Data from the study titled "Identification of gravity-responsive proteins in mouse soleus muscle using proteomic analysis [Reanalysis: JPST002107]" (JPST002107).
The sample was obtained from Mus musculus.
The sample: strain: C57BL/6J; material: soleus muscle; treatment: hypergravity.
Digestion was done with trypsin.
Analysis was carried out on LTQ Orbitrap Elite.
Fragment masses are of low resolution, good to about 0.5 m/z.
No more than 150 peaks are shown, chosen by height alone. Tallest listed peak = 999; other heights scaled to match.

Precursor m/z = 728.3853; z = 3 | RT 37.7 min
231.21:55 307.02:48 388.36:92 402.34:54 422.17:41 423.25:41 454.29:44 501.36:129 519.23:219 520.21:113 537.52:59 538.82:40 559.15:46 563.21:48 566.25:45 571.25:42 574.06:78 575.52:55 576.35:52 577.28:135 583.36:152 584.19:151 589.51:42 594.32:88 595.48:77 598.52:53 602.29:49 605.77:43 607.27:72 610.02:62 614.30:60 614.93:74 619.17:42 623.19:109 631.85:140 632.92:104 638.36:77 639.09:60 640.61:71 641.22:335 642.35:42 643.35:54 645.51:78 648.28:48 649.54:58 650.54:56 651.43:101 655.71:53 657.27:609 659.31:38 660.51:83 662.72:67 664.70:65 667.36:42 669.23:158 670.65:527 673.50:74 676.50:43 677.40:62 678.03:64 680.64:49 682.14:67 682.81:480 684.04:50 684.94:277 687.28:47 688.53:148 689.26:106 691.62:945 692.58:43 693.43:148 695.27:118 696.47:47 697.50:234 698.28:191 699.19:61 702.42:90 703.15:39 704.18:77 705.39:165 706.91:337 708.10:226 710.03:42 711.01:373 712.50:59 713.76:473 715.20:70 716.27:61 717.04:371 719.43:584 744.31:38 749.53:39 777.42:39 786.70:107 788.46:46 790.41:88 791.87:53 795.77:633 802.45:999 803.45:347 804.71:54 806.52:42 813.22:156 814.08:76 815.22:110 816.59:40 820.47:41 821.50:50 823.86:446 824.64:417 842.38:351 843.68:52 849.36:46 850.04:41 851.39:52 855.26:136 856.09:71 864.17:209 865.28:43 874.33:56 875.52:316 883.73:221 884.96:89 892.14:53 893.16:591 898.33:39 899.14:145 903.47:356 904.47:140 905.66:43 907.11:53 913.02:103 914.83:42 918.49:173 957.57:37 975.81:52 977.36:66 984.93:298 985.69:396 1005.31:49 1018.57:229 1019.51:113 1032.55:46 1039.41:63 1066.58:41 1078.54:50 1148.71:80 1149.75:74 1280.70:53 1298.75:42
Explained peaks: y3 +VNR at 388.36, y4 +I at 501.36, y6 +GF at 705.39, y7 +P at 802.45, y8 +T at 903.47, y9 +D at 1018.57, y12^2 +SC(cam)K at 697.50, y14^2 +PV at 795.77, y15^2 +H at 864.17, y17^2 +GK(cam) at 984.93, y17^3 at 657.27, b5 at 594.32, b7 +PV at 790.41, b9^2 +SC(cam) at 519.23, b10^2 +K at 583.36, b11 +D at 1280.70, b11^2 at 641.22, b12^2 +T at 691.62, b15^2 +PGF at 842.38, b18^3 +IVN at 670.65, b5-NH3 at 577.28, b11-H2O^2 at 631.85, y12-H2O^2 or y6-NH3 at 688.53, y7 isotope at 803.45, y8 isotope at 904.47, y9 isotope at 1019.51
Suggested sequence: TLGK(cam)HPVSC(cam)KDTPGFIVNR (low, 45%) / TLGKH(cam)PVSC(cam)KDTPGFIVNR (very low, 20%)